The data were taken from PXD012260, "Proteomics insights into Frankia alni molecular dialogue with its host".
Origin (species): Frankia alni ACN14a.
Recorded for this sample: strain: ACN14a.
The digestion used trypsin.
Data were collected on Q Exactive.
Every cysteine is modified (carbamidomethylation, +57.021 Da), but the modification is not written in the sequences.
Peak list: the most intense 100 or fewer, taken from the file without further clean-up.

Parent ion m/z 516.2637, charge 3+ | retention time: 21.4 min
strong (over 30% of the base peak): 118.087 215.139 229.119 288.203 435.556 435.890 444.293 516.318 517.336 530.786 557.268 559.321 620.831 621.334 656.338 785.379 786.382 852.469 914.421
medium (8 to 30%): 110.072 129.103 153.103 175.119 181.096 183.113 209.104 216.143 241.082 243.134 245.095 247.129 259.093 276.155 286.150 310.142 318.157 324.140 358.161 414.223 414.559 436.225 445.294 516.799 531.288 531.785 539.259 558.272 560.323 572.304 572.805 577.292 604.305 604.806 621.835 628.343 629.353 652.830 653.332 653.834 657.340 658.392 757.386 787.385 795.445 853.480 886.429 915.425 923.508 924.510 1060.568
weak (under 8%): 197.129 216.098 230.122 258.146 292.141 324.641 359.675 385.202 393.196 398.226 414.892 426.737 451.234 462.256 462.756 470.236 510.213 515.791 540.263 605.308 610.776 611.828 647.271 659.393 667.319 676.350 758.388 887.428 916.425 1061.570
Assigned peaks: 175.119: y1 +R | 444.293: y4 +GLV | 559.321: y5 +D | 658.392: y6 +V | 795.445: y7 +H | 398.226: y7++ | 852.469: y8 +G | 426.737: y8++ | 923.508: y9 +A | 462.256: y9++ | 1060.568: y10 +H | 530.786: y10++ | 604.305: y11++ +M(+15.99) | 652.830: y12++ +P | 435.556: y12+++ | 243.134: b2 +LE | 572.304: y11-CH4SO++ | 620.831: y12-CH4SO++ | 215.139: a2 | 510.213: internal PM(+15.99)HAG | 647.271: internal PM(+15.99)HAGH | 110.072: Imm-H | 216.143: a2 iso1 | 435.890: y12+++ iso1 | 436.225: y12+++ iso2 | 445.294: y4 iso1 | 462.756: y9++ iso1 | 531.288: y10++ iso1 | 531.785: y10++ iso2 | 560.323: y5 iso1 | 572.805: y11-CH4SO++ iso1 | 604.806: y11++ iso1 | 605.308: y11++ iso2 | 621.334: y12-CH4SO++ iso1 | 621.835: y12-CH4SO++ iso2 | 653.332: y12++ iso1 | 653.834: y12++ iso2 | 659.393: y6 iso1 | 853.480: y8 iso1 | 924.510: y9 iso1 | 1061.570: y10 iso1
Assignment: LEPM(+15.99)HAGHVDGLVR, confident
PTMs: oxidation on M4
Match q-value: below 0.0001
From protein: Acetyltransferase (FRAAL4370, Q0RHL4)
Precursor neutral mass: 1545.769 Da
Probably co-isolated: REPSSVEEV [z=2] - 118.087: y1 | 247.129: y2 | 286.150: b2 | 470.236: b4 | 557.268: b5 | 656.338: b6 | 785.379: b7 | 914.421: b8